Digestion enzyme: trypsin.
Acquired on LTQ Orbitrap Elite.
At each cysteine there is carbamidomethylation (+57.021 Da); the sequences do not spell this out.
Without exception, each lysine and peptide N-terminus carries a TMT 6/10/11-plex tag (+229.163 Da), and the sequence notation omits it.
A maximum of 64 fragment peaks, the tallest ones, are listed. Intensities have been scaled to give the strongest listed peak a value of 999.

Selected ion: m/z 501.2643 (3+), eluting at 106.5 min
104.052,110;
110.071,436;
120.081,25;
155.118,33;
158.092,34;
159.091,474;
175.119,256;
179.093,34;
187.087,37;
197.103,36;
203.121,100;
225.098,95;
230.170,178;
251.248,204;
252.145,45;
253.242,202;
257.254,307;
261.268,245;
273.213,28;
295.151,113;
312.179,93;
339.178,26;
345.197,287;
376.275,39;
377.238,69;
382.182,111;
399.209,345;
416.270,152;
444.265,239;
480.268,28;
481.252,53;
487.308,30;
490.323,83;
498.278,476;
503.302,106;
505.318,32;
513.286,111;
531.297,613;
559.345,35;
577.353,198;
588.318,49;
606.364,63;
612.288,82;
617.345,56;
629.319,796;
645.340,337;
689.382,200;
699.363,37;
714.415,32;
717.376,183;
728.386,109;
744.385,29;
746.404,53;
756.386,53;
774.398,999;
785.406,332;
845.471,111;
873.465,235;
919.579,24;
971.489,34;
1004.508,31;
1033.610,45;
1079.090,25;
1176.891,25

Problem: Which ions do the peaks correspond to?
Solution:
175.12 → y(1)
312.18 → y(2)
399.21 → y(3)
498.28 → y(4)
629.32 → y(5)
728.39 → y(6)
785.41 → y(7)
971.49 → y(8)
345.20 → b(1)
444.27 → b(2)
531.30 → b(3)
717.38 → b(4)
774.40 → b(5)
873.47 → b(6)
1004.51 → b(7)
158.09 → y(1)-17
295.15 → y(2)-17
382.18 → y(3)-17
480.27 → y(4)-18
481.25 → y(4)-17
612.29 → y(5)-17
513.29 → b(3)-18
699.36 → b(4)-18
756.39 → b(5)-18
416.27 → a(2)
503.30 → a(3)
689.38 → a(4)
746.40 → a(5)
845.47 → a(6)
197.10 → int(SH-28)
225.10 → int(SH)
104.05 → Imm-M
110.07 → Imm-H
159.09 → Imm-W
230.17 → intact tag

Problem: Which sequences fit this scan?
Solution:
1. DVSWGVMVSHR: secure

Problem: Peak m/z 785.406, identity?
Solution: m/z 785.406 represents y(7), namely the last 7 residues (GVMVSHR), charge 1+.

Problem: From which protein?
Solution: Enolase (MGAL_10B060766, A0A8B6C2P9), residues 363 to 373; number of other genes with the same peptide: 1.

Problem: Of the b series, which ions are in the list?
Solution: b1, b2, b3, b4, b5, b6 and b7.

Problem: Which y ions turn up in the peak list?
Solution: y1, y2, y3, y4, y5, y6, y7 and y8.